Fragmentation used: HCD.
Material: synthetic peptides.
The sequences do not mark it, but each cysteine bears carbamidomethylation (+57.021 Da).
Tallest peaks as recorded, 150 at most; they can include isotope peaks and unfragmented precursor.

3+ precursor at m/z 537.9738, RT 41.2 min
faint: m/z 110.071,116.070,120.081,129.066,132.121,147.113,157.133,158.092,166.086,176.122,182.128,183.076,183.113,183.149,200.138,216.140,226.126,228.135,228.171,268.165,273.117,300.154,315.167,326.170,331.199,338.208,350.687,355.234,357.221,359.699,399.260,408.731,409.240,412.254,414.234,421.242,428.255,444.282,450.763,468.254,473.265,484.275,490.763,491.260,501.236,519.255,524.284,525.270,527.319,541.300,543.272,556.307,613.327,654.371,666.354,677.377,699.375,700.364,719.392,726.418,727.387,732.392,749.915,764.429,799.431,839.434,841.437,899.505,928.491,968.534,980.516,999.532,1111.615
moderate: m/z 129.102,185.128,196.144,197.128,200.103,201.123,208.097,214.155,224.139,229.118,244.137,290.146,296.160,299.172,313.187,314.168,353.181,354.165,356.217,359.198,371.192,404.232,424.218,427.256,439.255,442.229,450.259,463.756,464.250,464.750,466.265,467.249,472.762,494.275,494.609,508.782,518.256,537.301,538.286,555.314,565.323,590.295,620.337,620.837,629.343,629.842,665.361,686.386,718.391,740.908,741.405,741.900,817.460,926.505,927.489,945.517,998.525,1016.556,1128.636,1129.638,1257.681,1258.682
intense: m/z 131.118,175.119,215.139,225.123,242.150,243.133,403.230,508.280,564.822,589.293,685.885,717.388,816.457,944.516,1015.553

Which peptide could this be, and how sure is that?
* IQLELAQVKADIDR - 0.99

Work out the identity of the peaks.
157.133 -> LA-CO internal, 158.092 -> y1-NH3, 175.119 -> y1, 176.122 -> y1 isotope, 185.128 -> LA internal, 200.103 -> AQ internal, 200.138 -> KA internal, 201.123 -> DI-CO internal, 214.155 -> a2, 215.139 -> LE-CO internal, 216.140 -> LE-CO internal isotope, 224.139 -> b2-H2O, 225.123 -> b2-NH3, 226.126 -> b2-NH3 isotope, 228.135 -> QV internal, 228.171 -> VK internal, 229.118 -> DI internal, 242.150 -> b2, 243.133 -> LE internal, 244.137 -> LE internal isotope, 273.117 -> y2-NH3, 290.146 -> y2, 299.172 -> AQV internal, 300.154 -> ADI internal, 313.187 -> LAQ internal, 315.167 -> KAD internal, 338.208 -> b3-NH3, 350.687 -> y6-NH3 2+, 353.181 -> QLE-H2O internal, 355.234 -> b3, 356.217 -> LEL internal, 357.221 -> LEL internal isotope, 359.198 -> y6 2+, 359.699 -> y6 2+ isotope, 371.192 -> QLE internal, 403.230 -> y3, 404.232 -> y3 isotope, 408.731 -> y7 2+, 412.254 -> LAQV internal, 414.234 -> VKAD internal, 427.256 -> LELA internal, 442.229 -> ELAQ internal, 463.756 -> y8-H2O 2+, 464.250 -> y8-NH3 2+, 464.750 -> y8-NH3 2+ isotope, 466.265 -> b4-H2O, 467.249 -> b4-NH3, 468.254 -> b4-NH3 isotope, 472.762 -> y8 2+, 473.265 -> y8 2+ isotope, 484.275 -> b4, 508.280 -> y9 2+, 508.782 -> y9 2+ isotope, 518.256 -> y4, 519.255 -> y4 isotope, 556.307 -> y10-NH3 2+, 564.822 -> y10 2+, 565.323 -> y10 2+ isotope, 589.293 -> y5, 590.295 -> y5 isotope, 620.337 -> y11-H2O 2+, 620.837 -> y11-H2O 2+ isotope, 629.343 -> y11 2+, 629.842 -> y11 2+ isotope, 677.377 -> y12-NH3 2+, 685.885 -> y12 2+, 686.386 -> y12 2+ isotope, 699.375 -> y6-H2O, 700.364 -> y6-NH3, 717.388 -> y6, 718.391 -> y6 isotope, 719.392 -> y6 2nd isotope, 740.908 -> y13-H2O 2+, 741.405 -> y13-NH3 2+, 741.900 -> y13-NH3 2+ isotope, 749.915 -> y13 2+, 799.431 -> y7-NH3, 816.457 -> y7, 817.460 -> y7 isotope, 926.505 -> y8-H2O, 927.489 -> y8-NH3, 928.491 -> y8-NH3 isotope, 944.516 -> y8, 945.517 -> y8 isotope, 998.525 -> y9-NH3, 999.532 -> y9-NH3 isotope, 1015.553 -> y9, 1016.556 -> y9 isotope, 1111.615 -> y10-NH3, 1128.636 -> y10, 1129.638 -> y10 isotope, 1257.681 -> y11, 1258.682 -> y11 isotope

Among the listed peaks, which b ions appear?
b2, b3 and b4.

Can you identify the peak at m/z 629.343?
The m/z 629.343 peak is y11 2+, meaning the last 11 residues (ELAQVKADIDR), charge 2+.